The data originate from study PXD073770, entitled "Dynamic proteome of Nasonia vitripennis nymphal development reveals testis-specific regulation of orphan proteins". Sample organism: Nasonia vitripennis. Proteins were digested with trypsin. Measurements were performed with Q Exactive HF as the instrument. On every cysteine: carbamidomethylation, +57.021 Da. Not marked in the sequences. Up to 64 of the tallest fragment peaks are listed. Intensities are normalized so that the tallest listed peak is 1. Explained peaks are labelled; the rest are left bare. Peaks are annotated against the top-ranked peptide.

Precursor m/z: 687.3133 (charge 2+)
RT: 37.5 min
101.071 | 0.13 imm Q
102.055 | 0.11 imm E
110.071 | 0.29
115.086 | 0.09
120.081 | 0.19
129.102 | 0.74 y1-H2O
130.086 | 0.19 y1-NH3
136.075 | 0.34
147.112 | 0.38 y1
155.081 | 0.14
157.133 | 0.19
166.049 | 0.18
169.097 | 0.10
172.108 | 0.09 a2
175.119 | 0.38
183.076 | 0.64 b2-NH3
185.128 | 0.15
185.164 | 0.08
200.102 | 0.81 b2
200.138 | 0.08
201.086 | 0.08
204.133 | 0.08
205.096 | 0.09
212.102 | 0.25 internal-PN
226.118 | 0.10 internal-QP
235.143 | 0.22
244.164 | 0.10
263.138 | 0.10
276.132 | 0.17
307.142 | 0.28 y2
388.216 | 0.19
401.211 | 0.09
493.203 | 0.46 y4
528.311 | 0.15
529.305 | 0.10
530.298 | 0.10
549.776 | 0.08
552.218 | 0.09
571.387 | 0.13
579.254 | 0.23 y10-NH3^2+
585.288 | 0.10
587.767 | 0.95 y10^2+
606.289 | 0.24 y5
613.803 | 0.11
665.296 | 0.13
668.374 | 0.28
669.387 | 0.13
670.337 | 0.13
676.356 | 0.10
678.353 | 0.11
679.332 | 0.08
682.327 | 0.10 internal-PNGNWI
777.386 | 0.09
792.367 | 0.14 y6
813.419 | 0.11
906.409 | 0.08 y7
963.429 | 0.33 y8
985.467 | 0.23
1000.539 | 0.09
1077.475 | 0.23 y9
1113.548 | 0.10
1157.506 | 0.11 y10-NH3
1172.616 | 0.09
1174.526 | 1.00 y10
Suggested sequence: AQPNGNWIGECK [90%]
Modifications: only the fixed ones
Formula: C58H88N18O19S
Bond coverage: 9 of 11
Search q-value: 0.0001
Protein's organism: Nasonia vitripennis
Precursor neutral mass: 1372.612 Da
Residues the ladder does not order: A1-Q2, G9-E10